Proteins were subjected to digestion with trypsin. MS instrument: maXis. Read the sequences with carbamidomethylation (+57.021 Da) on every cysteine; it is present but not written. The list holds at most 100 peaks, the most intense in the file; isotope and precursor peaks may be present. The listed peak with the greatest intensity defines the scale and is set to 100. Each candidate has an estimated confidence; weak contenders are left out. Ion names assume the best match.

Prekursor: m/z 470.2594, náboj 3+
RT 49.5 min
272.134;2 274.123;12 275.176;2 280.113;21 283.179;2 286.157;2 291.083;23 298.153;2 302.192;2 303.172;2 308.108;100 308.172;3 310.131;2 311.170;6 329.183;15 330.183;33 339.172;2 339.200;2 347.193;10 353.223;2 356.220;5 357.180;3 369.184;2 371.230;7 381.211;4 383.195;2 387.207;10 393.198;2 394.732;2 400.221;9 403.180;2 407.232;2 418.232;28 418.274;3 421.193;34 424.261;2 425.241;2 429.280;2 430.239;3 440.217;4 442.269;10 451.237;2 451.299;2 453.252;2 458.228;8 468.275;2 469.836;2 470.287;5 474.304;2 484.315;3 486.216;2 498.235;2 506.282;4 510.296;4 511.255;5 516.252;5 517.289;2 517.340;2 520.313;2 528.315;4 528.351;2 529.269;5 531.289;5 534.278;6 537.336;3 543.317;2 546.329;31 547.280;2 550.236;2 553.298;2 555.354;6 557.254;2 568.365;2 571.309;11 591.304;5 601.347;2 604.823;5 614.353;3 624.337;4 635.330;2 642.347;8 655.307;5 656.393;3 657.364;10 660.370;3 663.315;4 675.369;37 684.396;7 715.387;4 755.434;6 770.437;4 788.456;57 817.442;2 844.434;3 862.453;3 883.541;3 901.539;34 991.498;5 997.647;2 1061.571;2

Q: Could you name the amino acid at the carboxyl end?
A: Residue: lysine (K).

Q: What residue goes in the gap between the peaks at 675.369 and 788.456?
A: That is a gap of 113.087, so it matches leucine or isoleucine (L/I) (residue mass 113.084).

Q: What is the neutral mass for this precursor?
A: Result 1407.756 Da; calc: (m/z − 1.00728) × 3.

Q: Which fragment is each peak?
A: 347.19 (y3), 418.23 (y4), 546.33 (y5), 675.37 (y6), 788.46 (y7), 394.73 (y7^2), 901.54 (y8), 1061.57 (y9), 531.29 (y9^2), 604.82 (y10^2), 329.18 (y3-H2O), 400.22 (y4-H2O), 528.32 (y5-H2O), 657.36 (y6-H2O), 770.44 (y7-H2O), 442.27 (y8-H2O^2), 330.18 (b3-H2O), 274.12 (CI internal), 280.11 (FC-CO internal), 308.11 (FC internal), 353.22 (LEK-H2O internal), 356.22 (ILE internal), 371.23 (LEK internal), 387.21 (CIL internal), 421.19 (IFC internal), 458.23 (EKAE internal), 484.32 (ILEK internal), 516.25 (CILE internal), 534.28 (IFCI internal)

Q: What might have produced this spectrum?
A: SIFCILEKAEAK (prob. 99%)

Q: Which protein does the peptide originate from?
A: Co-chaperone protein p23 (LOC123407183, A0A8I6ZAL1), residues 139 to 150 (other genes whose proteins hold it: 1).

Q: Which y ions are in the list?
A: y3, y4, y5, y6, y7, y8, y9 and y10.

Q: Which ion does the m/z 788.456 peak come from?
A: The peak at m/z 788.456 comes from y7, that is, the last 7 residues (LEKAEAK), charge 1+.

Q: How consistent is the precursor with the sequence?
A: Expected m/z 470.2550; deviation +9.3 ppm.